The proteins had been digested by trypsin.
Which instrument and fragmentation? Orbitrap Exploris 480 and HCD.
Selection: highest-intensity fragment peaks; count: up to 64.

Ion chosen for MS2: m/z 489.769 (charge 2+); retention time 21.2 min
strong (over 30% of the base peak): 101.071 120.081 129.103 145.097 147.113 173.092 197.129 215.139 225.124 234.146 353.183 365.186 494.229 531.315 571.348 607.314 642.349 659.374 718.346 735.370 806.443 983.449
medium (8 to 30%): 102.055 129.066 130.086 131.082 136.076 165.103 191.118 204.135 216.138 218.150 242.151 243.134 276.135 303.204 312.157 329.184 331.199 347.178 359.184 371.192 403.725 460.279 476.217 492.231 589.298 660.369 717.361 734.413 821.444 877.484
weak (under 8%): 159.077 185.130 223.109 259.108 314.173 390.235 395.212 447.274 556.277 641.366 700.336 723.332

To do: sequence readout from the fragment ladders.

A precursor at m/z 489.769 with charge 2+ means a neutral mass of 977.523 Da.

From a start of water plus a proton (19.018), the y ions read from the C-terminal end:
y1 147.113: +128.095 = K
y2 218.150: +71.037 = A
y4 460.279: +242.129 = a gap, perhaps E + L/I, or K + N
y5 531.315: +71.036 = A
y6 659.374: +128.059 = Q
y7 806.443: +147.069 = F
y8 877.484: +71.041 = A
Spacing between the final y ion and MH+: 101.05 = T

Result: TAFQA{242.129}AK, incomplete where a mass is shown.

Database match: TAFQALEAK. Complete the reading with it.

- LE: calculated 242.127, observed 242.129
The whole peptide comes to 977.518 Da, against 977.523 measured.

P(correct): 0.99
Fragment matches: 147.113: y1 | 218.150: y2 | 460.279: y4 | 531.315: y5 | 659.374: y6 | 806.443: y7 | 403.725: y7++ | 877.484: y8 | 173.092: b2 | 129.103: y1-H2O | 130.086: y1-NH3 | 329.184: y3-H2O | 641.366: y6-H2O | 642.349: y6-NH3 | 395.212: y7-NH3++ | 145.097: a2 | 314.173: int. ALE | 101.071: imm(Q) | 102.055: imm(E) | 120.081: imm(F)
Probable co-eluting peptide: ELQLEMSK, charge 2, m/z 489.25; its peaks: 234.146: y2 | 243.134: b2 | 365.186: y3 | 371.192: b3 | 494.229: y4 | 607.314: y5 | 735.370: y6